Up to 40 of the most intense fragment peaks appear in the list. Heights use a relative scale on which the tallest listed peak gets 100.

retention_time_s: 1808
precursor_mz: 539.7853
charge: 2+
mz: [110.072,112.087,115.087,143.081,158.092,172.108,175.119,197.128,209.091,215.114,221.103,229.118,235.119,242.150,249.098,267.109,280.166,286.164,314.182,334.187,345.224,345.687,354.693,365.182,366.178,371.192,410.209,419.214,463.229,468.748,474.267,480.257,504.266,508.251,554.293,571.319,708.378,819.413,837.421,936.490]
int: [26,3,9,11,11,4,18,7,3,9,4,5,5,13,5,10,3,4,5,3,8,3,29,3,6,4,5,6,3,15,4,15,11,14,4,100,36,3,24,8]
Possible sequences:
- AAVEHPEAVR	0.99
Calculated monoisotopic mass: 1077.5567 Da | Error: -0.6 ppm | Taxon: Homo sapiens | Observed mass: 1077.556 Da | Residues whose order the peaks leave open: A8-V9
Annotation: [(175.119, "y1"), (345.224, "y3"), (474.267, "y4"), (571.319, "y5"), (286.164, "y5++"), (708.378, "y6"), (354.693, "y6++"), (837.421, "y7"), (419.214, "y7++"), (936.490, "y8"), (468.748, "y8++"), (504.266, "y9++"), (143.081, "b2"), (242.150, "b3"), (371.192, "b4"), (508.251, "b5"), (158.092, "y1-NH3"), (554.293, "y5-NH3"), (345.687, "y6-H2O++"), (819.413, "y7-H2O"), (410.209, "y7-H2O++"), (115.087, "a2"), (480.257, "a5"), (229.118, "VE internal"), (235.119, "HP internal"), (249.098, "EH-H2O internal"), (267.109, "EH internal"), (366.178, "VEH internal"), (463.229, "VEHP internal"), (110.072, "imm(H)"), (112.087, "imm(R-NH3)")]

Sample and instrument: Taxonomy: Homo sapiens. Sample conditions: method: Q Exactive, LC-MS/MS. Peptides were fragmented with HCD.